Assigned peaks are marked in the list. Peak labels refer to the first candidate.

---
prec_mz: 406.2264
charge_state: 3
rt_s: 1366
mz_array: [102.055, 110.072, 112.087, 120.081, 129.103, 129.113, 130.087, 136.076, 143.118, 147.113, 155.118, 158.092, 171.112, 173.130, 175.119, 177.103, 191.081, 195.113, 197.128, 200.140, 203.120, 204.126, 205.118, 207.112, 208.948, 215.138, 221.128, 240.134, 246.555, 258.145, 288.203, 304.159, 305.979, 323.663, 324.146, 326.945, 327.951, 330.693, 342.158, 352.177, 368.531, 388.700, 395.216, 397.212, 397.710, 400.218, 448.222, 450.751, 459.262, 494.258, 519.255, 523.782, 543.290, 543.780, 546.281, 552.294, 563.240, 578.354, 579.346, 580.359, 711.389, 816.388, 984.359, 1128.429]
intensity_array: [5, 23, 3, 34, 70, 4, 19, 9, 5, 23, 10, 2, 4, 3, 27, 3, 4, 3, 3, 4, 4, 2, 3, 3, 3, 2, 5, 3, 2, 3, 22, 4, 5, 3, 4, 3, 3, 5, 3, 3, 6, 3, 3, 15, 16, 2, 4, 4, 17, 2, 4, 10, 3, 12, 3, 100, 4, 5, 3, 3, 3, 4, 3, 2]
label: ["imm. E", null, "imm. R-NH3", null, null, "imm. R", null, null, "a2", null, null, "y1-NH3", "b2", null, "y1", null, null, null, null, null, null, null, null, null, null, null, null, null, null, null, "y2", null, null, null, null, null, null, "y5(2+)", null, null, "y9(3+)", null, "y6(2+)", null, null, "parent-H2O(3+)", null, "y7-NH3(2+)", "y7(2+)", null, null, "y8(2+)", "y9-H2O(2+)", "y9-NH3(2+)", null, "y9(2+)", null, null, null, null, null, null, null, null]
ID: LGEKERSELR 99%
Mods: none; Error: +0.2 ppm; Backbone bonds with an ion: 7 of 9; Protein match: Phenylalanine--tRNA ligase alpha subunit (FARSA, Q9Y285); Precursor neutral mass: 1215.657 Da

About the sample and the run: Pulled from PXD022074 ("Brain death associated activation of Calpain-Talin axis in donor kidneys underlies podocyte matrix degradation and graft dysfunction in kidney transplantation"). The sample derives from Homo sapiens. Conditions of this sample: run type: fraction series; material: kidney cortex biopsy, pooled; fraction: gel slice 12. Proteolysis was carried out with trypsin. Acquired on Q Exactive HF.